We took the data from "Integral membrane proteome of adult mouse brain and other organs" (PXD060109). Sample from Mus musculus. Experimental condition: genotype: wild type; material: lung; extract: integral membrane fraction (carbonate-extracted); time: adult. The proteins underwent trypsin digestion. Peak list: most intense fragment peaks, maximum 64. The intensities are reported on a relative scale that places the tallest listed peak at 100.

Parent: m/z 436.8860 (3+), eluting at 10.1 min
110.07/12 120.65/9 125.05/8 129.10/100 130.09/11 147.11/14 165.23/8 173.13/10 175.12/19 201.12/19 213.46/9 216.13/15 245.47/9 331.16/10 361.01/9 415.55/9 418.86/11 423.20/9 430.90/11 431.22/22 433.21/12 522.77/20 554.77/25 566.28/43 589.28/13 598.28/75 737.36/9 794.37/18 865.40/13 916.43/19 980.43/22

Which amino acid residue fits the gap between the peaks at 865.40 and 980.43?
It works out to 115.03, which fits asparagine (N) with deamidation (residue mass 115.03).

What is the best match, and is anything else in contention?
ISKN(deam)AGGEKM(ox)EK (98%)

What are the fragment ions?
  129.10 y1-H2O
  130.09 y1-NH3
  147.11 y1
  173.13 a2
  201.12 b2
  216.13 int SK
  331.16 int SKN(deam)
  415.55 precursor-CH4SO+++
  431.22 precursor-NH3+++
  433.21 y8++
  522.77 y10-CH4SO++
  554.77 y10++
  566.28 y11-CH4SO++
  589.28 y11-H2O++
  598.28 y11++
  737.36 y6
  794.37 y7
  865.40 y8
  916.43 y9-CH4SO
  980.43 y9

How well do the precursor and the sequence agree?
Against the calculated m/z of 436.8870, the error is -2.2 ppm.